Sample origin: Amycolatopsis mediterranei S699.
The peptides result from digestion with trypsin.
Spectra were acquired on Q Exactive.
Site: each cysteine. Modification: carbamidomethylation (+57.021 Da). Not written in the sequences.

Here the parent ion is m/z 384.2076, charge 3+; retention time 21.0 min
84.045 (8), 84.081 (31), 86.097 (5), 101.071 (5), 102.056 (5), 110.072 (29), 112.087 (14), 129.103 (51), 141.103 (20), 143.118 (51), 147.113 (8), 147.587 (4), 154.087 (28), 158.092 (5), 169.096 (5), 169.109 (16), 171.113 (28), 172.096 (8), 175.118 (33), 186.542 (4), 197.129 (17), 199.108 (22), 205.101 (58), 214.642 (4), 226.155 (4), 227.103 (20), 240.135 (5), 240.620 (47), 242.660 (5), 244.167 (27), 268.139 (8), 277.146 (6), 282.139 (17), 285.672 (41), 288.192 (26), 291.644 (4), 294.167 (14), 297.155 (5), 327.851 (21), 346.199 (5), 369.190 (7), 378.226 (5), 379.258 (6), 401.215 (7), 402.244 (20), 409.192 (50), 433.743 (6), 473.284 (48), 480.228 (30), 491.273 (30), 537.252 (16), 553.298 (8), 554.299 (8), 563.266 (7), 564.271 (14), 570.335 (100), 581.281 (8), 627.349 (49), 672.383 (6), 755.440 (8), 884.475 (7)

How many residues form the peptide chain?
Peptide length = 10 residues.

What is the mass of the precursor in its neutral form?
The value is 1149.601 Da, the product of (m/z − 1.00728) and 3.

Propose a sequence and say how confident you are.
1) RHDATPAQVR, 0.99

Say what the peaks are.
- immonium Q-NH3, 84.045
- immonium Q, 101.071
- immonium H, 110.072
- immonium R-NH3, 112.087
- internal PA-CO, 141.103
- b2²⁺, 147.587
- y1-NH3, 158.092
- internal PA, 169.096
- internal TP-CO, 171.113
- y1, 175.118
- internal TP, 199.108
- b3²⁺, 205.101
- b4²⁺, 240.620
- b2-NH3, 277.146
- b5-H2O²⁺, 282.139
- y5²⁺, 285.672
- b2, 294.167
- internal PAQ, 297.155
- y3, 402.244
- b3, 409.192
- y4, 473.284
- b4, 480.228
- b5-H2O, 563.266
- y5, 570.335
- b5, 581.281

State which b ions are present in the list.
b2, b3, b4 and b5.

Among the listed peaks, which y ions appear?
y1, y3, y4 and y5.